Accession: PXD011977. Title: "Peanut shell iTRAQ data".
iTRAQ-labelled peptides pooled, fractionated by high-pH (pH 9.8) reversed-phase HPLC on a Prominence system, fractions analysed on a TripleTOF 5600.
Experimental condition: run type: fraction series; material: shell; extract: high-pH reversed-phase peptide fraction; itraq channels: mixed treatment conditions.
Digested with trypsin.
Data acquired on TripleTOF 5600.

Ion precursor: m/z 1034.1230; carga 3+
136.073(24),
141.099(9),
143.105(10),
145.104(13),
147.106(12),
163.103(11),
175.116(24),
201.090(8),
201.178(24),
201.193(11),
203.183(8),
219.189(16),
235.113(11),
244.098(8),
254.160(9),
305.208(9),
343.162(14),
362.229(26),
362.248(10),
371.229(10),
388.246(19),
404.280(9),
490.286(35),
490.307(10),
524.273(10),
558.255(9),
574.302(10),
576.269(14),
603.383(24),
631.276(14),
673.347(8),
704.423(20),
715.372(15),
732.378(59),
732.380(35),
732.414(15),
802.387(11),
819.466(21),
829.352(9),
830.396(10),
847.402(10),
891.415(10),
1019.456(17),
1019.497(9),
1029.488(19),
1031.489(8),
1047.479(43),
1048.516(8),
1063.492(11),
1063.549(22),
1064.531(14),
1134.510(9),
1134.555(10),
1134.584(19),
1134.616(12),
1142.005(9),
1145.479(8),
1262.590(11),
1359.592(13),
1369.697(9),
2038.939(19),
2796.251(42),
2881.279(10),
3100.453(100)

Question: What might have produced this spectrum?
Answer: [+304.2054]-GQLTDEDAYAEVQDVDAEDGTGEGRR - very high, 99%

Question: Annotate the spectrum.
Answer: 136.073: imm(Y), 175.116: y1, 343.162: internal VQD, 362.229: b1, 388.246: y3, 490.286: b2, 574.302: y5, 603.383: b3, 704.423: b4, 732.378: y7, 819.466: b5, 847.402: y8, 1019.456: y19^2+, 1029.488: y10-H2O, 1047.479: y10, 1134.555: b8, 1145.479: y11-NH3, 1359.592: y13-NH3

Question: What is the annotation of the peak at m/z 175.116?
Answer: m/z: 175.116 | Ion: y1 | Description: the last residue (R), charge 1+